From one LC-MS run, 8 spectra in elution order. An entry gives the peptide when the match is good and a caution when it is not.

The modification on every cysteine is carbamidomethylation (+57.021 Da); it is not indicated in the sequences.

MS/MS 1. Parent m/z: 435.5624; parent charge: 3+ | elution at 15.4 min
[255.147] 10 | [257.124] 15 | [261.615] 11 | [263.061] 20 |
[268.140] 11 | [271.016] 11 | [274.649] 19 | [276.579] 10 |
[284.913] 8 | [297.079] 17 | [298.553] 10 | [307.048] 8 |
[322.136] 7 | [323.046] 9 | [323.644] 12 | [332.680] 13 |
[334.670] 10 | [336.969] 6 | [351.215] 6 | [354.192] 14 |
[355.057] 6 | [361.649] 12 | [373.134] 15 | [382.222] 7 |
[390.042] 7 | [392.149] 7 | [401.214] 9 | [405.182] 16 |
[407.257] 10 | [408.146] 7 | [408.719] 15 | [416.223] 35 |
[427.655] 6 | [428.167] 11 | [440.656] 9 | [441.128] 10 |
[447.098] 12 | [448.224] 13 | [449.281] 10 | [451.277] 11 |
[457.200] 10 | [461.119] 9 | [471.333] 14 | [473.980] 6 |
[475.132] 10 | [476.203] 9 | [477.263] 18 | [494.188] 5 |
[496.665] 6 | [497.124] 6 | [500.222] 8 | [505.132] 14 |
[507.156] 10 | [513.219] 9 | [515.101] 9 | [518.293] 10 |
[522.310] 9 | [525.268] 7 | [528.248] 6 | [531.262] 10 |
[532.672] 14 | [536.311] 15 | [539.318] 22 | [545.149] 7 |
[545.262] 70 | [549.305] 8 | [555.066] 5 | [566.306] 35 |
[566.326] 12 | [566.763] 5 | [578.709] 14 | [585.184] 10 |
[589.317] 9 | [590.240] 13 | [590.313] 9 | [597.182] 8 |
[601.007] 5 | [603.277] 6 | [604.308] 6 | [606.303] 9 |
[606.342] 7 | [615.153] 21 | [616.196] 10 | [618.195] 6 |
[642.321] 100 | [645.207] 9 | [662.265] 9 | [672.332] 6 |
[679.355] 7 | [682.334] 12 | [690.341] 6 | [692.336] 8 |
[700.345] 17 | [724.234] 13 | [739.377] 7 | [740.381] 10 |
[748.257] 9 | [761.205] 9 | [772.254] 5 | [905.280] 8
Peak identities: 416.223 [y4], 545.262 [y5 +E], 642.321 [y6 +P], 739.377 [y7 +P], 382.222 [b4], 566.306 [b6 +PS], 255.147 [y2-17], 528.248 [y5-17], 268.140 [b3-17], 274.649 [b6-18(2+)], 351.215 [int(RPP)]
Assignment: AGRPPSPPESGPR (90%)
Mods: none; Formula: C55H89N19O18; Mass error: +1.6 ppm; Intensity explained: 25%; Neutral mass: 1303.665 Da; Order not shown by the fragments: A1-P4, P5-S6, S10-R13

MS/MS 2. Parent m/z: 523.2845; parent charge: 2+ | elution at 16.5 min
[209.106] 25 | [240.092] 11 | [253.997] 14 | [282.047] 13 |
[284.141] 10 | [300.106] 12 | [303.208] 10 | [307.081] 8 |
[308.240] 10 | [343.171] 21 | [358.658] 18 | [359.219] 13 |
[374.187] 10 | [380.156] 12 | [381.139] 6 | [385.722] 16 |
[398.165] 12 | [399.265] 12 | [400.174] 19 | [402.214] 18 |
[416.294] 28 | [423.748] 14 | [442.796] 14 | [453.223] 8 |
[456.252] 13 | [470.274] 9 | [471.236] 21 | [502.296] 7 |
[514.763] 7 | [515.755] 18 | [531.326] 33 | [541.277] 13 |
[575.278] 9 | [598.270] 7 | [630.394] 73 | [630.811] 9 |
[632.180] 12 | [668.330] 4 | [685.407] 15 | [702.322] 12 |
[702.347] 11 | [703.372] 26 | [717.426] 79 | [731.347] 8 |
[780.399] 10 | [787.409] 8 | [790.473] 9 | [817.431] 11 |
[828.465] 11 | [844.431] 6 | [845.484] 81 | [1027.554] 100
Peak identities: 416.294 [y3 +IKR], 531.326 [y4 +D], 630.394 [y5 +V], 717.426 [y6 +S], 359.219 [y6(2+)], 845.484 [y8 +GA], 828.465 [y8-17], 398.165 [b5-18]
Assignment: EAGASVDIKR (99%)
Mods: none; Formula: C43H76N14O16; Mass error: -1.8 ppm; Intensity explained: 35%; Neutral mass: 1044.554 Da; Order not shown by the fragments: E1-A2, G3-A4, I8-R10

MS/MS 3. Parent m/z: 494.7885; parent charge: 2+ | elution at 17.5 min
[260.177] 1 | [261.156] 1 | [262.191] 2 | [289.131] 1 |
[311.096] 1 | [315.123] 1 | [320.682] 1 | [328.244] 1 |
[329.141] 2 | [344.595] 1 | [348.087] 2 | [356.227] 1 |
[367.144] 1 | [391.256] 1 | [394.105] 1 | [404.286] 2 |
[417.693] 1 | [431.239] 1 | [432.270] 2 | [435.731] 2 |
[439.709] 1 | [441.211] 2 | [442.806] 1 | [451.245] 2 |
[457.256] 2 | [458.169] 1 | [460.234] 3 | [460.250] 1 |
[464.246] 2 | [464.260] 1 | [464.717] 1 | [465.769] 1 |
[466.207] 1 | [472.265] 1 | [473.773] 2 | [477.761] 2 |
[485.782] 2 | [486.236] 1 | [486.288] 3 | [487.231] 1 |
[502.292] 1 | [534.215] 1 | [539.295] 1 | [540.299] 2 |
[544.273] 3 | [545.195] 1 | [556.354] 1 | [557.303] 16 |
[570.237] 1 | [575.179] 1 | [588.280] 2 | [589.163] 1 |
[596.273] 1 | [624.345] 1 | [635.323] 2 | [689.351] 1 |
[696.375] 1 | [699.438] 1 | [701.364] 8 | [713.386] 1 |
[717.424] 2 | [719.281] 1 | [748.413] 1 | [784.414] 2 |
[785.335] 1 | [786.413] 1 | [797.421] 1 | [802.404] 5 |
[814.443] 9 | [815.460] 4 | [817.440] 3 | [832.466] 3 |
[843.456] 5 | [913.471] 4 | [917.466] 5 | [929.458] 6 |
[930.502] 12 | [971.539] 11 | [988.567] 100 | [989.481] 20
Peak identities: 460.250 [y4], 557.303 [y5 +P], 432.270 [b3 +KFR], 699.438 [b6 +PLG], 814.443 [b7 +D], 539.295 [y5-18], 696.375 [y6-17], 843.456 [y7-17], 797.421 [b7-17], 485.782 [precursor-18(2+)], 988.567 [precursor]
Assignment: KFRPLGDR (90%)
Mods: none; Formula: C44H73N15O11; Mass error: +1.1 ppm; Intensity explained: 45%; Neutral mass: 987.562 Da; Order not shown by the fragments: K1-R3, L5-G6

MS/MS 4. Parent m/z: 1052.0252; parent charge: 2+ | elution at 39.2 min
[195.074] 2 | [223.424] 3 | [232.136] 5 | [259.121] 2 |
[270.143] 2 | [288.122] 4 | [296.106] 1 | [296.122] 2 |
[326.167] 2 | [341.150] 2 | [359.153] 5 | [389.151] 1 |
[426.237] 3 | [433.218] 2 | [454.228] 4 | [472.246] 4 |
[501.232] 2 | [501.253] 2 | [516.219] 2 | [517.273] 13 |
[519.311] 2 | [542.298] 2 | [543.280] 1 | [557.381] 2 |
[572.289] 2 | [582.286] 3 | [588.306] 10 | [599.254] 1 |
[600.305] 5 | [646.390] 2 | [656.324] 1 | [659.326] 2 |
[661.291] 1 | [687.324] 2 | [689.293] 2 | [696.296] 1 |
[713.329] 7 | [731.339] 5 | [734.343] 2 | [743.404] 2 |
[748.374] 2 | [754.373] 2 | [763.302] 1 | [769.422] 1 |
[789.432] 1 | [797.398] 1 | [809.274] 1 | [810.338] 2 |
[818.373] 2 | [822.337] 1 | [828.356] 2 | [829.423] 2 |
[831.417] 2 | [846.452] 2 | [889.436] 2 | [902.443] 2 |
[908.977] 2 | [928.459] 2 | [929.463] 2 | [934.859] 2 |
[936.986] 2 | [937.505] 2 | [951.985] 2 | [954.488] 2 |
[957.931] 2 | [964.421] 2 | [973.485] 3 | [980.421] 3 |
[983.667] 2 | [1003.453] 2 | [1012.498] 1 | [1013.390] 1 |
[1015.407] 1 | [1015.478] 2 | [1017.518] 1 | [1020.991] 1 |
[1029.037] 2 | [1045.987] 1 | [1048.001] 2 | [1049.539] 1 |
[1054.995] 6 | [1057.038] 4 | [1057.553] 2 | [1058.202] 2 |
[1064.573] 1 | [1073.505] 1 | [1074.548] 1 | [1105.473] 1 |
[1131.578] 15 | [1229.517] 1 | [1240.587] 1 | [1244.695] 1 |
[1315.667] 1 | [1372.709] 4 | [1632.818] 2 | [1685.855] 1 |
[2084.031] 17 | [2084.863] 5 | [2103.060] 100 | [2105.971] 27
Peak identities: 232.136 [y2 +GR], 517.273 [y5 +GLD], 588.306 [y6 +A], 1017.518 [y11], 1074.548 [y12 +G], 1131.578 [y13 +G], 1372.709 [y15 +QL], 936.986 [y20(2+)], 288.122 [b3 +ETG], 359.153 [b4 +A], 472.246 [b5 +I], 600.305 [b6 +Q], 731.339 [b7 +M], 929.463 [y10-17], 928.459 [y20-17(2+)], 341.150 [b4-18], 454.228 [b5-18], 582.286 [b6-18], 713.329 [b7-18], 954.488 [b9-18], 1240.587 [b13-18], 2103.060 [precursor]
Assignment: ETGAIQMQLGGATGSLAGLDGR (99%)
Mods: none; Formula: C86H147N27O32S; Mass error: -3.2 ppm; Intensity explained: 51%; Neutral mass: 2102.036 Da; Order not shown by the fragments: E1-T2, Q8-L9, A12-L16, G18-D20, G21-R22

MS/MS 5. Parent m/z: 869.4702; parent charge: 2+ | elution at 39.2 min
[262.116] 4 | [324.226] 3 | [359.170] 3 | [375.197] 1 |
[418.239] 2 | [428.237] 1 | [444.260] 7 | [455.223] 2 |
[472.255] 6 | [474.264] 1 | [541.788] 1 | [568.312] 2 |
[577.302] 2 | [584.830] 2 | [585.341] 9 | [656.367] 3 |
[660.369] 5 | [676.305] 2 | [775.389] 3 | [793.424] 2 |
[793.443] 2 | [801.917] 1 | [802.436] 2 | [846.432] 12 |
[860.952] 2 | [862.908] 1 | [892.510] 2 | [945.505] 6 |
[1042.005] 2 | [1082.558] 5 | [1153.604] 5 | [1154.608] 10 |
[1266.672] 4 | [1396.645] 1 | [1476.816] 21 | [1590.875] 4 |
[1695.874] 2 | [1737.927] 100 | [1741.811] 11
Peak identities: 418.239 [y4], 660.369 [y6 +LE], 775.389 [y7 +D], 846.432 [y8 +A], 945.505 [y9 +V], 1082.558 [y10 +H], 541.788 [y10(2+)], 1153.604 [y11 +A], 577.302 [y11(2+)], 1266.672 [y12 +I], 1476.816 [y14 +PL], 1590.875 [y15 +N], 262.116 [b2 +FN], 359.170 [b3 +P], 472.255 [b4 +L], 585.341 [b5 +I], 656.367 [b6 +A], 793.443 [b7 +H], 892.510 [b8 +V], 455.223 [b4-17], 568.312 [b5-17], 444.260 [a4], 860.952 [precursor-17(2+)], 1737.927 [precursor], 324.226 [int(PLI)]
Assignment: FNPLIAHVADLETAAR (99%)
Mods: none; Formula: C78H124N22O23; Mass error: +2.8 ppm; Intensity explained: 85%; Neutral mass: 1736.926 Da; Order not shown by the fragments: L11-E12, T13-R16

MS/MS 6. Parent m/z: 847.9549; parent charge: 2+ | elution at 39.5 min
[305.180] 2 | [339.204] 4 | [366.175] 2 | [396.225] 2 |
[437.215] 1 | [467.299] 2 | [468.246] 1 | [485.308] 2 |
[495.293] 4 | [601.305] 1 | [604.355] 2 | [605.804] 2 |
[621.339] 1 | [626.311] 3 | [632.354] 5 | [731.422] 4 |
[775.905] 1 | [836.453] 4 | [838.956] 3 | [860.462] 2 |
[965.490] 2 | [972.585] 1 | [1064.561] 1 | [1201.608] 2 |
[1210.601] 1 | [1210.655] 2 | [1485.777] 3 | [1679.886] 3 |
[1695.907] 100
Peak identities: 485.308 [y5], 972.585 [y9], 1210.601 [b11], 605.804 [b11(2+)], 366.175 [b4-18], 437.215 [b5-18], 838.956 [precursor-18(2+)]
Assignment: NPATAHMFIINPLAGK (60%)
Neutral mass: 1693.895 Da

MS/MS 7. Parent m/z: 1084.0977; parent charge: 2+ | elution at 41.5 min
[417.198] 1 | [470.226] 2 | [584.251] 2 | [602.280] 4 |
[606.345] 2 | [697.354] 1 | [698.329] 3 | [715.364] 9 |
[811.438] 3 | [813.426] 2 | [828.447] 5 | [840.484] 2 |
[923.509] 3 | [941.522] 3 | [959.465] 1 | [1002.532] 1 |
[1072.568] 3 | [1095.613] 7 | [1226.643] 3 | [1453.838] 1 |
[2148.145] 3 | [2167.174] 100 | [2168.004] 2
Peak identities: 606.345 [y6], 1095.613 [y11], 1226.643 [y12 +M], 840.484 [y16(2+)], 417.198 [b4], 602.280 [b6 +AN], 715.364 [b7 +I], 828.447 [b8 +L], 941.522 [b9 +I], 1072.568 [b10 +M], 470.226 [b5-18], 697.354 [b7-18], 698.329 [b7-17], 923.509 [b9-18], 1002.532 [b20-17(2+)], 2167.174 [precursor]
Assignment: LTDSANILIMPAIHAASISTK (90%)
Mods: none; Formula: C95H163N25O30S; Mass error: +4.2 ppm; Intensity explained: 91%; Neutral mass: 2166.181 Da; Order not shown by the fragments: L1-S4, P11-A15, A16-K21

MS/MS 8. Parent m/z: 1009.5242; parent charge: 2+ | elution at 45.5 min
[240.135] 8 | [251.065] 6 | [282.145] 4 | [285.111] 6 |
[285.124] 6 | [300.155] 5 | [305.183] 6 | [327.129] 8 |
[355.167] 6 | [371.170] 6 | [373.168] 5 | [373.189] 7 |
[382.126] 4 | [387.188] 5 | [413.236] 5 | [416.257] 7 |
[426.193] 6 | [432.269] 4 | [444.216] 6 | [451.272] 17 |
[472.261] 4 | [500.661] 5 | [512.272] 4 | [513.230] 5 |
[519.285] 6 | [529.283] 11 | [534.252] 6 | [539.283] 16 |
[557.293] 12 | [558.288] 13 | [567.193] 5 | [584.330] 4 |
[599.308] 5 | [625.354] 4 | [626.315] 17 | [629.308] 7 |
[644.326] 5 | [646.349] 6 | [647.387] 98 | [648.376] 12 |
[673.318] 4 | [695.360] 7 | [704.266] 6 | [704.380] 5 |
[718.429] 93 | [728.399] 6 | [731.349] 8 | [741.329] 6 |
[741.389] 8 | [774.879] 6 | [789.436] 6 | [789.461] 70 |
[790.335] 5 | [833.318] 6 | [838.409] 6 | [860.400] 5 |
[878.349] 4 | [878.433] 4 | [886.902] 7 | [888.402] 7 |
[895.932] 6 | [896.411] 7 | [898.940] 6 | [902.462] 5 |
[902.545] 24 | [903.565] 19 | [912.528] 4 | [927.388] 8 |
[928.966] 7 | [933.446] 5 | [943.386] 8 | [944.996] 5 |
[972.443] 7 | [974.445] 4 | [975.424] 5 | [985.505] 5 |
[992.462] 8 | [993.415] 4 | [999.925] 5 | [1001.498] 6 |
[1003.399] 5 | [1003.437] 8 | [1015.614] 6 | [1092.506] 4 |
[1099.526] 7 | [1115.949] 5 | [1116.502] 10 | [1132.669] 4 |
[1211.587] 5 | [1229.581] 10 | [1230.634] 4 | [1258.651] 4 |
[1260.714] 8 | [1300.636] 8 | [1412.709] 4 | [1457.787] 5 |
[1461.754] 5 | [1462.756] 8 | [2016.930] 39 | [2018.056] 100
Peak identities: 451.272 [y3 +LYR], 647.387 [y5 +PV], 718.429 [y6 +A], 789.461 [y7 +A], 902.545 [y8 +L], 1015.614 [y9 +L], 1461.754 [y13], 444.216 [b5], 557.293 [b6 +L], 644.326 [b7 +S], 888.402 [b9 +DE], 1003.437 [b10 +D], 1116.502 [b11 +L], 1229.581 [b12 +L], 1300.636 [b13 +A], 240.135 [b3-18], 426.193 [b5-18], 539.283 [b6-18], 626.315 [b7-18], 741.329 [b8-18], 1211.587 [b12-18], 860.400 [a9], 975.424 [a10], 2018.056 [precursor], 300.155 [int(IAD)], 387.188 [int(SIAD)], 1462.756 [y13 M+1]
Assignment: GSIADLSDEDLLAAPVLYR (99%)
Mods: none; Formula: C89H144N22O31; Mass error: -1.5 ppm; Intensity explained: 54%; Neutral mass: 2017.034 Da; Order not shown by the fragments: G1-D5, D8-E9, P15-V16, L17-R19

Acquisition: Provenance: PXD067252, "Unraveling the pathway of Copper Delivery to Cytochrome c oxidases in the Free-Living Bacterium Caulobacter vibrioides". Species sampled: Caulobacter vibrioides NA1000. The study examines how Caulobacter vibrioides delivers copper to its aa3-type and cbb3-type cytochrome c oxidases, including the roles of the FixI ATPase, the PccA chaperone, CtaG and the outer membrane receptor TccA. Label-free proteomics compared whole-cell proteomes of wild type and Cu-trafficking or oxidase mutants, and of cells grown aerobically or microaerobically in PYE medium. Sample conditions: strain: NA1000; material: whole cells. Enzyme: trypsin. MS used: timsTOF Pro.